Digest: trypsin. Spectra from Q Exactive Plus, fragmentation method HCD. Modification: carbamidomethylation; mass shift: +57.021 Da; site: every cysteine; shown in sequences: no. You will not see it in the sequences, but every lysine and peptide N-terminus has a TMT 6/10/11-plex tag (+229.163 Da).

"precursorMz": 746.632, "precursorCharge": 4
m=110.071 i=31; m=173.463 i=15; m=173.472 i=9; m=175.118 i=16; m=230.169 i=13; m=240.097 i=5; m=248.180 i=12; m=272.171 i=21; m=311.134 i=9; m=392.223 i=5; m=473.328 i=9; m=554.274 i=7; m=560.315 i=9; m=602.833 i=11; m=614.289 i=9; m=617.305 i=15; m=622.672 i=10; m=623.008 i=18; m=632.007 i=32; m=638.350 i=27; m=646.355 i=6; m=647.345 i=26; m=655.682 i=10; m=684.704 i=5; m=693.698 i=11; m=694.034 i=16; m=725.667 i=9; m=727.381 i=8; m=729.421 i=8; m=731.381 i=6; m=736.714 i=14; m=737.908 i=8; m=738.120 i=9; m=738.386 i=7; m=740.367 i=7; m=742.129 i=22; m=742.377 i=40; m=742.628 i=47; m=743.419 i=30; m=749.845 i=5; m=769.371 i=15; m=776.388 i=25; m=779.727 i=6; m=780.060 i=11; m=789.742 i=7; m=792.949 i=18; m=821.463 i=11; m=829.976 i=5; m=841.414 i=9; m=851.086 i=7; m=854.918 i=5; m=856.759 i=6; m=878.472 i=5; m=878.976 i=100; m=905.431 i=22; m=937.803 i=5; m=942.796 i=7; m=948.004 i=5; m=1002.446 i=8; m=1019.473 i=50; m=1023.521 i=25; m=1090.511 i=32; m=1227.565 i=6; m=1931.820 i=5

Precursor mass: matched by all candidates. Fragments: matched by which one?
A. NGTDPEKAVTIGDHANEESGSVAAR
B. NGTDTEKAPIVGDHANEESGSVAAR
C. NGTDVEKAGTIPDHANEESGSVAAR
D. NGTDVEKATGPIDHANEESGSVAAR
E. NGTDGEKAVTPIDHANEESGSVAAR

B.

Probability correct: 99%
Fragment matches: imm H (110.071), y(1) (175.118), tag ion (230.169), y(6) (560.315), b(7)(2+) (602.833), y(12)(2+) (614.289), b(4) (617.305), b(14)(3+) (632.007), b(8)(2+) (638.350), y(7) (647.345), b(15)(3+) (655.682), b(16)(3+) (693.698), b(16)(3+) M+1 (694.034), b(17)(3+) (736.714), parent-H2O(4+) (742.129), parent-NH3(4+) (742.377), parent-NH3(4+) M+1 (742.628), b(10)(2+) (743.419), y(15)(2+) (749.845), y(8) (776.388), b(18)(3+) (779.727), b(18)(3+) M+1 (780.060), y(21)(3+) (789.742), b(11)(2+) (792.949), b(12)(2+) (821.463), y(17)(2+) (854.918), b(21)(3+) (856.759), b(13)(2+) (878.976), y(9) (905.431), y(10)-NH3 (1002.446), y(10) (1019.473), y(11) (1090.511), y(12) (1227.565)